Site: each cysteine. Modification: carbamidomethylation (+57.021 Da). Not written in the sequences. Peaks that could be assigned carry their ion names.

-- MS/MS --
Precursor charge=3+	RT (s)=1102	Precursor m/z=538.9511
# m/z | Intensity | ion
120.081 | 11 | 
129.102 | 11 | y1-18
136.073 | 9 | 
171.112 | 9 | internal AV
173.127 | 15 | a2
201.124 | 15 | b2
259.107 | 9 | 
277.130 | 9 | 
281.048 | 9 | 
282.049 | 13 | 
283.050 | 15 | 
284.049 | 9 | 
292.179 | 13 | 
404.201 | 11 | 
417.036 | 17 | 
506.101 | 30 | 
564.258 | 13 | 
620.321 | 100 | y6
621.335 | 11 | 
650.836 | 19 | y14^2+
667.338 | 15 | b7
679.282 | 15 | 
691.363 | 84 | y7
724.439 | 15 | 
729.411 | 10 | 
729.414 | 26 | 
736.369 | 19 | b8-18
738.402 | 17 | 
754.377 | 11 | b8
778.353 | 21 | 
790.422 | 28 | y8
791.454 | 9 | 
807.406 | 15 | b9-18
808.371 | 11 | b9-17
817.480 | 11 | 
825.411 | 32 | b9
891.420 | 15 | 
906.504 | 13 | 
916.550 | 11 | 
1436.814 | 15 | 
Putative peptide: VTNPPSASAVAGELSSK [good, 90%]
Chemical formula: C68H115N19O26
Mass error: +3.3 ppm
Explained intensity: 52%
Bonds covered: 7 of 16
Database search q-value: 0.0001
Measured neutral mass: 1613.831 Da
Residues whose order the peaks leave open: V1-T2, P4-A7, G12-K17

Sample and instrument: Experimental condition: organism: Schwanniomyces etchellsii; strain: CECT 11406; material: yeast cells. Protease used: trypsin. Instrument = TripleTOF 6600+.